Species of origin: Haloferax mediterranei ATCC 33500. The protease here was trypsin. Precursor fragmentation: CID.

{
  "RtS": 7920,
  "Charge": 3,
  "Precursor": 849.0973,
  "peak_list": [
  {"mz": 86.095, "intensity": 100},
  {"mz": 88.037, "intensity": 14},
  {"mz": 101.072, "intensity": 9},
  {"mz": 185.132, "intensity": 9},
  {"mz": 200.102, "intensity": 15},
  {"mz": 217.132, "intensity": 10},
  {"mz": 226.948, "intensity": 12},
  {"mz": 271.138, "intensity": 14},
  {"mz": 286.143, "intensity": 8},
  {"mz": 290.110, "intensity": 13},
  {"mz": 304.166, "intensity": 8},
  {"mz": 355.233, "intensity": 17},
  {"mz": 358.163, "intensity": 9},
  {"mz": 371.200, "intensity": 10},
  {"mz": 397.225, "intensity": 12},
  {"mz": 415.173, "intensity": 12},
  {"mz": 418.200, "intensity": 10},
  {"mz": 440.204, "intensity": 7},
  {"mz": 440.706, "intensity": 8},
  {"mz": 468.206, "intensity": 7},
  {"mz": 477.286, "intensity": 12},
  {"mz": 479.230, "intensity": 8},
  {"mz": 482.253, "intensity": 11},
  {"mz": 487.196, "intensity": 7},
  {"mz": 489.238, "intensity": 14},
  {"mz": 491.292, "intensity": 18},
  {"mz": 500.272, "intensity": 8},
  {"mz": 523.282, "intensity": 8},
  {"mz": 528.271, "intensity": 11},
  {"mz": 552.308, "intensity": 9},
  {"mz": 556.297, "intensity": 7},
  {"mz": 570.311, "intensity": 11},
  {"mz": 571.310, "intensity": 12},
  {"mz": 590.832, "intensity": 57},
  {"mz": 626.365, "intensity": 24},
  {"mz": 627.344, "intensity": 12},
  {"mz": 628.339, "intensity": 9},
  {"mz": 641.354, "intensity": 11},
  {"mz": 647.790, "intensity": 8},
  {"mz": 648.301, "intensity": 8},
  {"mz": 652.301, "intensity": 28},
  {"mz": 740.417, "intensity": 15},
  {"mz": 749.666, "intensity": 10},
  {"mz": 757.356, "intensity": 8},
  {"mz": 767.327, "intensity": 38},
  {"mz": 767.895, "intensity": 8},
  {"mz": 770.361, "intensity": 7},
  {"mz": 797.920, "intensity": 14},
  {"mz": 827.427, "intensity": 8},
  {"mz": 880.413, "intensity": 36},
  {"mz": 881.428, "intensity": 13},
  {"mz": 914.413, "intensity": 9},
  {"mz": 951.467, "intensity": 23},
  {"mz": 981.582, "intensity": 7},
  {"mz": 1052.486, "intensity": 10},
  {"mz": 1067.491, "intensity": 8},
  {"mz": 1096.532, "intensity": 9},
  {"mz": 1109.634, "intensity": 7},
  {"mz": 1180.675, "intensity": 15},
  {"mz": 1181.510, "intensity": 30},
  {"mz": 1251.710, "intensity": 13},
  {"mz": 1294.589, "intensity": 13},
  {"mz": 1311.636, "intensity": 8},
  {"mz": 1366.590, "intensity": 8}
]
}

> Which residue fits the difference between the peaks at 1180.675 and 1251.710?
The gap equals 71.035 and corresponds to alanine (A), which has a residue mass of 71.037.

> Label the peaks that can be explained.
y2 at 304.17, y3 at 418.20, y4 at 489.24, y5 at 652.30, y6 at 767.33, y7 at 880.41, y7++ at 440.71, y8 at 951.47, y10 at 1181.51, y11 at 1294.59, y11++ at 647.79, b4 at 355.23, b7 at 641.35, b8 at 740.42, b11 at 981.58, b12 at 1109.63, b13 at 1180.68, b14 at 1251.71, b6-H2O at 552.31, internal QA at 200.10, internal AQA at 271.14, immonium L/I at 86.10, immonium Q at 101.07

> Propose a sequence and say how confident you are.
IGIASQAVGLAQAALDDAIDYANER
Confidence: 99%
Lower-ranked matches: none close

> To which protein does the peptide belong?
Acyl-CoA dehydrogenase (caiA, I3R844), residues 246 to 270.

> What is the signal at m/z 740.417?
m/z 740.417 represents b8, namely the first 8 residues (IGIASQAV), charge 1+.

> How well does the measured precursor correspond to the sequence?
Using the theoretical m/z of 849.1013, one obtains an error of -4.7 ppm.